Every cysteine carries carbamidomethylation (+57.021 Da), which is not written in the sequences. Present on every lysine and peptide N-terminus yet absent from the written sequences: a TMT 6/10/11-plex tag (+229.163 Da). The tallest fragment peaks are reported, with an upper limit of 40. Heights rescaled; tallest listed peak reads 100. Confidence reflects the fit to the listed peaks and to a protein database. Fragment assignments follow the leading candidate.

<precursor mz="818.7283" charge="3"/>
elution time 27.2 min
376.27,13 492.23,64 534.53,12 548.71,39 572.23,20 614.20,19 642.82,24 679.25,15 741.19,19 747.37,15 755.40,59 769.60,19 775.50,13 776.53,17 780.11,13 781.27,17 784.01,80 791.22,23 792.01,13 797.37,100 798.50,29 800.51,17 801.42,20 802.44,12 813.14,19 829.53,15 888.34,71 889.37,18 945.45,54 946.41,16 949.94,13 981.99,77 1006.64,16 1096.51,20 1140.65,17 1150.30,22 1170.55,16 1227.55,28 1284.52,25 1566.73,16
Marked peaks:
y4 492.23
b9^2 548.71
y12^2 or b10^2 614.20
b11^2 642.82
b13^2 755.40
b14^2 784.01
y7 791.22
b6 797.37
b6 iso1 798.50
y16^2 829.53
y8 888.34
y8 iso1 889.37
y9 945.45
y9 iso1 946.41
y19^2 949.94
b18^2 981.99
y20^2 1006.64
b9 1096.51
b21^2 1140.65
y11 1170.55
y12 or b10 1227.55
b11 1284.52
b14 1566.73
Peptide call: RGP(+15.99)P(+15.99)GAP(+15.99)GEMGPQGPP(+15.99)GEP(+15.99)GFR (prob. 0.70)
Neutral mass: 2453.163 Da

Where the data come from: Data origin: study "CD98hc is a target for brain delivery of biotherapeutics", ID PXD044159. Sample species: Homo sapiens. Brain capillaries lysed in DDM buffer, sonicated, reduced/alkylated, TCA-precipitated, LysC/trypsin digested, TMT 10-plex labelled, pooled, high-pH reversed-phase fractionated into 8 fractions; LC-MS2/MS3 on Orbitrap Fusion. Digestion: trypsin. Fragmentation: CID; instrument: Orbitrap Fusion. The fragment scans are low resolution (about ±0.5 m/z).